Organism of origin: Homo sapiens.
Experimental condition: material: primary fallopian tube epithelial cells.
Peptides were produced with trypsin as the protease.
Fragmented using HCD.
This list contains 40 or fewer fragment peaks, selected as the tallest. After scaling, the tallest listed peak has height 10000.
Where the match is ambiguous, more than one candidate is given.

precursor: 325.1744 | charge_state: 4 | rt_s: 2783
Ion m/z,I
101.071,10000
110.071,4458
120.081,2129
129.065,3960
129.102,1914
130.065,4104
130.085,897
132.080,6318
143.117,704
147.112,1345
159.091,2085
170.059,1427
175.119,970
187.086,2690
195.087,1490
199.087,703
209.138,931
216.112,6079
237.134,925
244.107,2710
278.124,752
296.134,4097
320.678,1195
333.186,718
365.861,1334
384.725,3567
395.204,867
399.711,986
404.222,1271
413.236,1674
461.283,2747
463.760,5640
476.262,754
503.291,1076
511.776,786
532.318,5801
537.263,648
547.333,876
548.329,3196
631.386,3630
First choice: GAGWTGHVAGTRK
Match confidence: 0.99
Could also be: nothing close
Mods: none
Chemical formula: C56H88N20O16
Calculated mass: 1296.6687 Da
From protein: Nicotinate-nucleotide pyrophosphorylase [carboxylating] (QPRT, Q15274)
Observed mass: 1296.668 Da
Fragment assignments: a2 (101.071), immonium H (110.071), b2 (129.065), y1-H2O (129.102), y1-NH3 (130.085), y1 (147.112), immonium W (159.091), GH internal (195.087), HV-CO internal (209.138), GW-CO internal (216.112), HV internal (237.134), GW internal (244.107), TGH-H2O internal (278.124), TGH internal (296.134), y7++ (384.725), TGHV internal (395.204), y8++ (413.236), y4 (461.283), y9++ (463.760), y5 (532.318), y6 (631.386)